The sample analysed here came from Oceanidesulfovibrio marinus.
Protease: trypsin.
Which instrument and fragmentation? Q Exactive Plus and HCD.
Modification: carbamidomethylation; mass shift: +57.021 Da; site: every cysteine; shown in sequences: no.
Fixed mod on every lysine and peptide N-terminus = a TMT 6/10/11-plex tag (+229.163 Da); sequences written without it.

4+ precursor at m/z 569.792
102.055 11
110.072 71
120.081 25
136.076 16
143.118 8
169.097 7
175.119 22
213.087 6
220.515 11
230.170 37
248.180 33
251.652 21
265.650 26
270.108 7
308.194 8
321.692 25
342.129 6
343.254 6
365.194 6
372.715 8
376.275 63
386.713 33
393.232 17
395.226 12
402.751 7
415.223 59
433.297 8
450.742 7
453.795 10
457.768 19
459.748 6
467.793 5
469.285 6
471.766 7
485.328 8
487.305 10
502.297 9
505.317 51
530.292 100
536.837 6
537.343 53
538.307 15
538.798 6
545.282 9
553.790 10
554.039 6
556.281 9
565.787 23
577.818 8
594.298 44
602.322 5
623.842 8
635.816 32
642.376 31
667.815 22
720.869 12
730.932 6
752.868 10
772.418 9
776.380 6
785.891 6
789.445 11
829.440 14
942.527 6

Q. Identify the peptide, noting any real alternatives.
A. YHIEGIM[Oxidation]GPDEFHEK
Confidence: almost certain

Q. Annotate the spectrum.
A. y1 +K 376.275 | y2 +E 505.317 | y3 +H 642.376 | y3++ 321.692 | y4 +F 789.445 | y4++ 395.226 | y5++ +E 459.748 | y7++ +PD 565.787 | y8++ +G 594.298 | y9++ +M[Oxidation] 667.815 | y11++ +GI 752.868 | b1 +Y 393.232 | b2 +H 530.292 | b2++ 265.650 | b4 +IE 772.418 | b4++ 386.713 | b5 +G 829.440 | b5++ 415.223 | b6 +I 942.527 | b6++ 471.766 | b7++ +M[Oxidation] 545.282 | y2-H2O 487.305 | y5-H2O++ 450.742 | y9-CH4SO++ 635.816 | y11-CH4SO++ 720.869 | a2 502.297 | p-CH4SO++++ 553.790 | PD internal 213.087 | GPD internal 270.108 | PDE internal 342.129 | E immonium 102.055 | H immonium 110.072 | F immonium 120.081 | Y immonium 136.076 | cleaved tag 230.170 | p-CH4SO++++ isotope 554.039

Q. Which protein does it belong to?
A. Beta-phosphoglucomutase (DQK91_13155, A0A6P1ZF19), residues 742 to 756.

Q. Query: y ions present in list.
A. y1, y2, y3, y4, y5, y7, y8, y9 and y11.

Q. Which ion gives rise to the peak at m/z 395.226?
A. mz=395.226; ion=y4++; description=the last 4 residues (FHEK), charge 2+

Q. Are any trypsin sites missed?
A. None.